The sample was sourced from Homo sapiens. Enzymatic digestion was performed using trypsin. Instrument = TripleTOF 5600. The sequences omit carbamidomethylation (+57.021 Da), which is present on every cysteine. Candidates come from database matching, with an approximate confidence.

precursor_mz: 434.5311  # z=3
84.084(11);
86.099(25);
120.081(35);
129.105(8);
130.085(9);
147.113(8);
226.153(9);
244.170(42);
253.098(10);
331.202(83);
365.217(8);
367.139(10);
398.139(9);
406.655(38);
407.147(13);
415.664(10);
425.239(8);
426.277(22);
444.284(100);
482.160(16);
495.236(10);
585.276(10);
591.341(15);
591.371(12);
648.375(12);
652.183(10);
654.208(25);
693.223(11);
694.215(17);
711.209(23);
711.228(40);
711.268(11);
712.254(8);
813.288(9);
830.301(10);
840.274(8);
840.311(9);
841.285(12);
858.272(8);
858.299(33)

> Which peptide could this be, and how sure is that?
NDHDGDGFISPK
Conf.: almost certain, 99%

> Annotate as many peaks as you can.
{"y1": 147.113, "y2": 244.170, "y3": 331.202, "y4": 444.284, "y5": 591.341, "y6": 648.375, "b3": 367.139, "b4": 482.160, "b6": 654.208, "b7": 711.228, "b8": 858.299, "y1-NH3": 130.085, "y4-H2O": 426.277, "y11-H2O 2+": 585.276, "b7-H2O": 693.223, "b7-NH3": 694.215, "b8-NH3": 841.285, "L/I immonium": 86.099, "F immonium": 120.081}

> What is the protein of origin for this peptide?
Peptidyl-prolyl cis-trans isomerase FKBP7 (FKBP7, Q9Y680), residues 201 to 212.

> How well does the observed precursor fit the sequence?
Expected m/z 434.5301; deviation +2.4 ppm.